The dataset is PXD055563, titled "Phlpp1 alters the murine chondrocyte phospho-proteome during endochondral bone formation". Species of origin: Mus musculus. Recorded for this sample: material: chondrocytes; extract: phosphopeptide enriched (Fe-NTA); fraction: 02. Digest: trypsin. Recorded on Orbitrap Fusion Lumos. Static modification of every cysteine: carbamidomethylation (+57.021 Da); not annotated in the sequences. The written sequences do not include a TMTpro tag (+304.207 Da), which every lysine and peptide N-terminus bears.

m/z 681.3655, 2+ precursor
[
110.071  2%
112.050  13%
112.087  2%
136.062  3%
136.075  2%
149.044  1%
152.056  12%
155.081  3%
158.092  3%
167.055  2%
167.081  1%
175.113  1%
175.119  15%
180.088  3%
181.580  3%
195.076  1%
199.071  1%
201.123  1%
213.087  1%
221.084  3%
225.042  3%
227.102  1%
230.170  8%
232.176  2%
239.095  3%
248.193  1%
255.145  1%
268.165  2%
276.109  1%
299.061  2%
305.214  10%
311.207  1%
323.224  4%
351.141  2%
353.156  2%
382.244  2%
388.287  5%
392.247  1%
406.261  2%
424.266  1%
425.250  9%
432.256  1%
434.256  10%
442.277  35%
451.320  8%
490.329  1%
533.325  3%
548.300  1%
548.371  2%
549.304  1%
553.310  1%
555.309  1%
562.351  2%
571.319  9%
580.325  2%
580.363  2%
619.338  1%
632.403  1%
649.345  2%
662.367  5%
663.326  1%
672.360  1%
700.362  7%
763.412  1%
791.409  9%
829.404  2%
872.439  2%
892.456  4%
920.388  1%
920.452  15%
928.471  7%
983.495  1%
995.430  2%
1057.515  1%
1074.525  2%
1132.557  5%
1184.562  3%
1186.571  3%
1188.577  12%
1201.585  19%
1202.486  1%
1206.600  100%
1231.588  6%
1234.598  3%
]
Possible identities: {"EVEEEPGLR": "99%"}
Elemental formula: C52[13C]7H97N13[15N]2O21
Calculated mass: 1360.7159 Da
Error: +0.4 ppm
Bonds covered: 7 of 8
Organism: Mus musculus
Measured neutral mass: 1360.716 Da
Order not shown by the fragments: P6-G7
What each peak is: y(1) at 175.119 | y(4) at 442.277 | y(5) at 571.319 | y(6) at 700.362 | y(7) at 829.404 | y(8) at 928.471 | b(1) at 434.256 | b(2) at 533.325 | b(3) at 662.367 | b(4) at 791.409 | b(5) at 920.452 | b(7) at 1074.525 | y(1)-NH3 at 158.092 | y(4)-H2O at 424.266 | y(4)-NH3 at 425.250 | y(5)-H2O at 553.310 | a(1) at 406.261 | a(4) at 763.412 | a(5) at 892.456 | precursor-H2O++ at 672.360 | internal-PGL at 268.165 | Imm-R-NH3 at 112.087 | cleaved tag at 305.214